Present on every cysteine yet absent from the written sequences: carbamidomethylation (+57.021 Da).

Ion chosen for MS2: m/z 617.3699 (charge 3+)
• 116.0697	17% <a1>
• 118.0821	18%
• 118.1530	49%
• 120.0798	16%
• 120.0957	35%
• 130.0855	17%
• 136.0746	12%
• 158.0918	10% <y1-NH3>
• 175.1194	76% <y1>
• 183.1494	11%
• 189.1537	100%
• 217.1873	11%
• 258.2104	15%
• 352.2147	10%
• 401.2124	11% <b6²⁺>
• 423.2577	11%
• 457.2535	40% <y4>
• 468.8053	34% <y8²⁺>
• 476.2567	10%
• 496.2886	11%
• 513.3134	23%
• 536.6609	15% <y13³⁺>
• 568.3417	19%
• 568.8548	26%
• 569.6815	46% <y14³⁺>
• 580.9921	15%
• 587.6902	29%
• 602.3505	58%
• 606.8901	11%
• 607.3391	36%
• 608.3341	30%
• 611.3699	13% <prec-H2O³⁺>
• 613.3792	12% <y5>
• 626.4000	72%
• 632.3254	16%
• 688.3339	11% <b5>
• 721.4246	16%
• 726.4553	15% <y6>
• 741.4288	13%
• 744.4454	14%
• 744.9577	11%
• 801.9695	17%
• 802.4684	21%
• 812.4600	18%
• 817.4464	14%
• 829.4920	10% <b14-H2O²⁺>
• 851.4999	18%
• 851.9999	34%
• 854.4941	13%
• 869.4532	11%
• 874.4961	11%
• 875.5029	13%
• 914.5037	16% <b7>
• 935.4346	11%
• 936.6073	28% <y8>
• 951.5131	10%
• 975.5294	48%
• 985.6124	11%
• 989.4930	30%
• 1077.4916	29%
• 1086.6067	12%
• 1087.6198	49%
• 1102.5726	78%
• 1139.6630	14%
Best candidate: [+28.0313]-DVCK[+28.0313]ELLPLIK[+28.0313]PQGR
Posterior probability: 90%
Next best: none close
Chemical formula: C84H148N22O22S; Calculated mass: 1849.0859 Da; Explained intensity: 23%; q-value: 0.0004; Organism: Mus musculus; Observed mass: 1849.088 Da; Residues the ladder does not order: C3-E5, P8-L9, P12-G14

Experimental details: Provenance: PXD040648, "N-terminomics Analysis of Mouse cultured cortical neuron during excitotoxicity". The sample was taken from Mus musculus. enzyme=trypsin. Fragmentation was carried out by HCD, with LTQ Orbitrap as the instrument.